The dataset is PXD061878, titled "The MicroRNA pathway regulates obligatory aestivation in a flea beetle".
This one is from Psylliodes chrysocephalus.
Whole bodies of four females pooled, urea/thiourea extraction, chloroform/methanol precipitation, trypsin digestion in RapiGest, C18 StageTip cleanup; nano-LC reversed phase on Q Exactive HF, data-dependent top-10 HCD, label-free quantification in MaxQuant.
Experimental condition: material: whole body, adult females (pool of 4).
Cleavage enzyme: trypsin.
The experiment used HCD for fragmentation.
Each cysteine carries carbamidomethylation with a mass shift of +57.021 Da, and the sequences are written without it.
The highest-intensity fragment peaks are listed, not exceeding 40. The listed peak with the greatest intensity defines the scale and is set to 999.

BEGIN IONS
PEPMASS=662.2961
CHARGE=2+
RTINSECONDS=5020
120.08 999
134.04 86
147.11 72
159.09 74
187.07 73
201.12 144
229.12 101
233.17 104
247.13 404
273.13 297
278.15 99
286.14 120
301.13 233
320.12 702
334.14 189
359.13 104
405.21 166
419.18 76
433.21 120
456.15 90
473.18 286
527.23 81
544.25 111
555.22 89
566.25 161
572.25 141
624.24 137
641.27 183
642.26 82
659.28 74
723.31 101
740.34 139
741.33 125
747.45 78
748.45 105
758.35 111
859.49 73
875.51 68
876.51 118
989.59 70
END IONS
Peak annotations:
m/z 134.04: y1 +D
m/z 247.13: y2 +L
m/z 419.18: y4 +GD
m/z 566.25: y5 +F
m/z 301.13: b2 +NW
m/z 473.18: b4 +GD
m/z 572.25: b5 +V
m/z 659.28: b6 +S
m/z 758.35: b7 +V
m/z 229.12: y2-H2O
m/z 456.15: b4-NH3
m/z 555.22: b5-NH3
m/z 641.27: b6-H2O
m/z 642.26: b6-NH3
m/z 740.34: b7-H2O
m/z 741.33: b7-NH3
m/z 273.13: a2
m/z 544.25: a5
m/z 286.14: internal GDL
m/z 320.12: internal FGD
m/z 433.21: internal FGDL
m/z 120.08: imm. F
m/z 159.09: imm. W
Candidate peptides:
* NWGDVSVFGDLD - 99%
Chemical formula: C59H82N14O21 | Calculated monoisotopic mass: 1322.5779 Da | Bond coverage: 8 of 11 | Source protein: arginine kinase (PSYICH_LOCUS4145, A0A9P0CNS8) | Position in protein: 103-114 | Peptide ends: one end was not made by the enzyme | Order not fixed by the main ion series: N1-W2, G3-D4, G9-D10